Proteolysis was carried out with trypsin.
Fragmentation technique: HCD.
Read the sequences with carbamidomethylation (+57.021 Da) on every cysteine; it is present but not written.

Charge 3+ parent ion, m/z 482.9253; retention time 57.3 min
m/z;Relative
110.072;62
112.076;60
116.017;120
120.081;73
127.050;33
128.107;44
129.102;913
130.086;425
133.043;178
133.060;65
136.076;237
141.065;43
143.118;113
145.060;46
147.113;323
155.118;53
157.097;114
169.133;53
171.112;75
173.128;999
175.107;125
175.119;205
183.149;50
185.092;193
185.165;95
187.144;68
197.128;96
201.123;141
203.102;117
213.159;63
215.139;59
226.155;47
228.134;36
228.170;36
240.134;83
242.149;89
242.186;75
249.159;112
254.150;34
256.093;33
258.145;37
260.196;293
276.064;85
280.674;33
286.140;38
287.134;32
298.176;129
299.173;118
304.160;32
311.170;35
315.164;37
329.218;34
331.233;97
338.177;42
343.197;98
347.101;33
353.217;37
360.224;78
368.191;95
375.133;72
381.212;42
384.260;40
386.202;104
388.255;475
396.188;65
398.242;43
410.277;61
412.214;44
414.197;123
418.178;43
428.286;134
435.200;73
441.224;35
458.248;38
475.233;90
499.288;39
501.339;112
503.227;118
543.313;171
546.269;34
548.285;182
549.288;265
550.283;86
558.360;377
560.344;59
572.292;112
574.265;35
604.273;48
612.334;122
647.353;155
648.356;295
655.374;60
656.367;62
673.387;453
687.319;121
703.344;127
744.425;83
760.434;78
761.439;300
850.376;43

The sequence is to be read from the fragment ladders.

The neutral mass calculated from the precursor m/z 482.9253 and charge 3+ is 1445.754 Da.

y ladder, starting at 19.018 for water plus a proton, read from the C-terminus:
y1 147.113: +128.095 = K
y2 260.196: +113.083 = L/I
y3 331.233: +71.037 = A
y4 388.255: +57.022 = G
y5 501.339: +113.084 = L/I
y6 558.360: +57.021 = G
y7 673.387: +115.027 = perhaps D
y8 744.425: +71.038 = A
Remainder from the last y ion to MH+: 702.34 = unidentified residues

b series, read from the N-terminus, starting from a proton (1.007):
b2 201.123: +200.116 = a mass that would fit L/I + S, or T + V
b3 329.218: +128.095 = K
b4 428.286: +99.068 = V
b5 543.313: +115.027 = D
b6 703.344: +160.031 = C(+57.02)

That gives [200.116]KVDCA[115.027]GLGALK; these steps do not settle the rest. Read L as L or I.

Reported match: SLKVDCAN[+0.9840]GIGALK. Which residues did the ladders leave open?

200.116: SL, 200.116 by calculation
115.027: N[+0.9840], 115.027 by calculation
Peptide mass: 1445.755 Da (calculated).

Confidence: 0.99
Ions assigned:
y1-H2O: 129.102
y1-NH3: 130.086
imm C(cam): 133.043
y1: 147.113
a2: 173.128
b2: 201.123
internal GIG: 228.134
internal IGA: 242.149
y2-H2O: 242.186
y2: 260.196
internal N[+0.9840]GI: 286.140
internal GIGA: 299.173
b3: 329.218
y3: 331.233
internal KVD: 343.197
internal DCA: 347.101
internal VDC: 375.133
y4: 388.255
b4-H2O: 410.277
b4: 428.286
y5: 501.339
internal KVDC: 503.227
b5: 543.313
y6: 558.360
y7: 673.387
b6: 703.344
y8: 744.425